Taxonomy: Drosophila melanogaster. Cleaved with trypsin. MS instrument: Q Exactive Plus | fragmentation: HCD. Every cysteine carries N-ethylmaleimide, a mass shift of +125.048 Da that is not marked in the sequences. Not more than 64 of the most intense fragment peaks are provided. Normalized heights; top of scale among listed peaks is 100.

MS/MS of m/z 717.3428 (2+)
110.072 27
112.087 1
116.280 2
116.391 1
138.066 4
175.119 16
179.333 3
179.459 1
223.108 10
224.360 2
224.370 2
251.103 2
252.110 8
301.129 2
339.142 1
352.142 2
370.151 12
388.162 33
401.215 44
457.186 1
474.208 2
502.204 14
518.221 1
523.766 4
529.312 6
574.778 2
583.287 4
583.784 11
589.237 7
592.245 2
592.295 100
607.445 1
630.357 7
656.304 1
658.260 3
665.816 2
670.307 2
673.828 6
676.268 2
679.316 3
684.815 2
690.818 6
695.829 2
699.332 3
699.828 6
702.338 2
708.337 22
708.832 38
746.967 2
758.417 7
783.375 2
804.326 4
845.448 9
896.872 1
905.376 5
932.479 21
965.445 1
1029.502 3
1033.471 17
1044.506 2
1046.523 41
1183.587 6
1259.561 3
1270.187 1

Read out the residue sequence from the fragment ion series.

A precursor at m/z 717.3428 with charge 2+ means a neutral mass of 1432.671 Da.

y ladder as read from the C-terminus, with water plus a proton (19.018) as the base:
y1 175.119: +156.101 = R
y3 401.215: +226.096 = a gap that may be E + P (this step gives no order)
y4 529.312: +128.097 = K
y5 630.357: +101.045 = T
y6 758.417: +128.060 = Q
y7 845.448: +87.031 = S
y8 932.479: +87.031 = S
y9 1046.523: +114.044 = N
y10 1183.587: +137.064 = H
The gap from the last y ion to the whole peptide (MH+) is 250.09, which corresponds to a gap that may be S + Y (this step gives no order)

b ladder from the N-terminus, baseline proton = 1.007:
b2 251.103: +250.096 = a gap that may be S + Y (this step gives no order)
b3 388.162: +137.059 = H
b4 502.204: +114.042 = N
b5 589.237: +87.033 = S
b6 676.268: +87.031 = S
b7 804.326: +128.058 = Q
b8 905.376: +101.050 = T
b9 1033.471: +128.095 = K
b11 1259.561: +226.090 = a gap that may be E + P (this step gives no order)
Taking water and the last b ion from MH+ leaves 156.11 = R

What the steps support is [gap 250.096]HNSSQTK[gap 226.090]R; they leave the rest open.

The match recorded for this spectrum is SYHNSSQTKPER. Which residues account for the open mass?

250.096: SY, 250.095 by calculation
226.090: PE, 226.095 by calculation
The whole peptide comes to 1432.670 Da, against 1432.671 measured.

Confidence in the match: 99%
Identified fragments:
110.07	immonium H
112.09	immonium R-NH3
175.12	y1
223.11	a2
251.10	b2
252.11	internal-HN
301.13	internal-YH
339.14	internal-HNS
370.15	b3-H2O
388.16	b3
401.22	y3
474.21	a4
502.20	b4
523.77	y9^2+
529.31	y4
583.29	y10-H2O^2+
583.78	y10-NH3^2+
589.24	b5
592.30	y10^2+
630.36	y5
658.26	b6-H2O
673.83	y11^2+
676.27	b6
708.34	precursor-H2O^2+
708.83	precursor-NH3^2+
758.42	y6
804.33	b7
845.45	y7
905.38	b8
932.48	y8
1029.50	y9-NH3
1033.47	b9
1046.52	y9
1183.59	y10
1259.56	b11